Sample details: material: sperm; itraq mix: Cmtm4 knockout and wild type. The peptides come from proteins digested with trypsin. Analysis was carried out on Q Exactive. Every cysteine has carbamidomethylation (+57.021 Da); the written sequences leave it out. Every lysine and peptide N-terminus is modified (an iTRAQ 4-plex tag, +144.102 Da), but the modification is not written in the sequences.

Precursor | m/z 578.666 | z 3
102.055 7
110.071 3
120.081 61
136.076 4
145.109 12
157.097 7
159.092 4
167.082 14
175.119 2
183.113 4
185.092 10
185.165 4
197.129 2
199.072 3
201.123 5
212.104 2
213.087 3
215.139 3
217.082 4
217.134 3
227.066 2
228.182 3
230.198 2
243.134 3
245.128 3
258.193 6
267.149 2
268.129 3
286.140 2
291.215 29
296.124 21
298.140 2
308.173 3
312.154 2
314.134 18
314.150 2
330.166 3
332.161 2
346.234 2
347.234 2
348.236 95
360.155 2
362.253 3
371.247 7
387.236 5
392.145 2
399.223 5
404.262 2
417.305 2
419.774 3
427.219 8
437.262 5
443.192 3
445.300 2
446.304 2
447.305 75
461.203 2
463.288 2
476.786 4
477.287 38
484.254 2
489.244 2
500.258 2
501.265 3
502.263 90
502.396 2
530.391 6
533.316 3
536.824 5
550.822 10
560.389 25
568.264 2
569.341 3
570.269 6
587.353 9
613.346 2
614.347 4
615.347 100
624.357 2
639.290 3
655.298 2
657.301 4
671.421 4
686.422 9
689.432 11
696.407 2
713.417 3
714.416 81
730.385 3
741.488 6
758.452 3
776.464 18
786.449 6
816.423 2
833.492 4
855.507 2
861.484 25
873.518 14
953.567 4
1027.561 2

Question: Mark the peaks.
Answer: 615.347 (b4) | 348.236 (y2) | 502.263 (b3) | 714.416 (b5) | 447.305 (y3) | 120.081 (imm(F)) | 291.215 (y1) | 861.484 (b6) | 560.389 (y4) | 296.124 (PSE-H2O internal) | 776.464 (y6) | 314.134 (PSE internal) | 873.518 (y7) | 167.082 (PS-H2O internal) | 145.109 (whole tag) | 689.432 (y5) | 185.092 (PS internal) | 587.353 (a4) | 686.422 (a5) | 427.219 (PSEI internal) | 102.055 (imm(E)) | 157.097 (VG internal) | 258.193 (b1) | 387.236 (b2) | 437.262 (y7++) | 399.223 (EIVG internal) | 833.492 (a6) | 671.421 (y5-H2O) | 217.082 (SE internal) | 217.134 (FP-CO internal) | 215.139 (EI-CO internal) | 243.134 (EI internal) | 245.128 (FP internal) | 758.452 (y6-H2O) | 330.166 (SEI internal) | 199.072 (SE-H2O internal) | 314.150 (FPS-H2O internal) | 855.507 (y7-H2O) | 332.161 (FPS internal) | 484.254 (b3-H2O) | 230.198 (a1) | 461.203 (FPSE internal) | 696.407 (b5-H2O) | 312.154 (SEI-H2O internal) | 1027.561 (b8-H2O)

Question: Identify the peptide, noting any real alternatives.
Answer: {"LEDLVFPSEIVGK": "confident, 99%"}

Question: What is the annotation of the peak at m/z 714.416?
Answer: The signal at m/z 714.416 is annotated b5: the first 5 residues (LEDLV), charge 1+.

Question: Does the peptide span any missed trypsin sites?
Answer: Missed sites: 0.